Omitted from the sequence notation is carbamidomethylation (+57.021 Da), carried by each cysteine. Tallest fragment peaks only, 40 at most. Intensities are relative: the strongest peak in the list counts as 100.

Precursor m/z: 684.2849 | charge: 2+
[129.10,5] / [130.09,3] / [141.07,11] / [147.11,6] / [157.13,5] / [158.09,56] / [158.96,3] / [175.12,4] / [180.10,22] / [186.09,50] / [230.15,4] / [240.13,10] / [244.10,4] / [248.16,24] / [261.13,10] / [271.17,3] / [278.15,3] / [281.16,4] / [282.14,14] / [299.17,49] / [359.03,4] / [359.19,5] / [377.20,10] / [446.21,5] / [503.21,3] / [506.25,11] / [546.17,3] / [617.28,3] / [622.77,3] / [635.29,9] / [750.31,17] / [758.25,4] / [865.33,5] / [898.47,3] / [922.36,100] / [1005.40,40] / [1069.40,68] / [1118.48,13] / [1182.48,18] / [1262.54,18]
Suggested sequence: NALM[+15.9949]GDDEEETK, probability 99%
Modifications: oxidation on M4 | Monoisotopic mass: 1366.5558 Da | Matched intensity: 84% | Cleavages seen: 10 of 11 | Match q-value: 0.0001 | Protein: Ribosomal protein L19 (BJF96_g989, A0A2J8CFP4) | Organism: Verticillium dahliae | Measured neutral mass: 1366.555 Da | Order taken from the database: N1-A2
Annotation: y8 = 922.36; y9 = 1069.40; a2 = 158.09; b2 = 186.09; b3 = 299.17; y9-CH4SO = 1005.40; y2 = 248.16; y10 = 1182.48; y6 = 750.31; b3-NH3 = 282.14; y10-CH4SO = 1118.48; y4 = 506.25; int. LM[+15.9949] = 261.13; y3 = 377.20; y5 = 635.29; y1 = 147.11; b4 = 446.21; y1-H2O = 129.10; y3-H2O = 359.19; y7 = 865.33; b3-H2O = 281.16; y2-H2O = 230.15; a3 = 271.17; y5-H2O = 617.28; y1-NH3 = 130.09

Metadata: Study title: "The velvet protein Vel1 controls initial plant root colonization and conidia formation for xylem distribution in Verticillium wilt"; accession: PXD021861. Taxonomy: Verticillium dahliae JR2. Digested with trypsin. For these measurements the instrument was Q Exactive HF. Where isotope peaks gave a fragment's charge, it was converted to its singly charged m/z.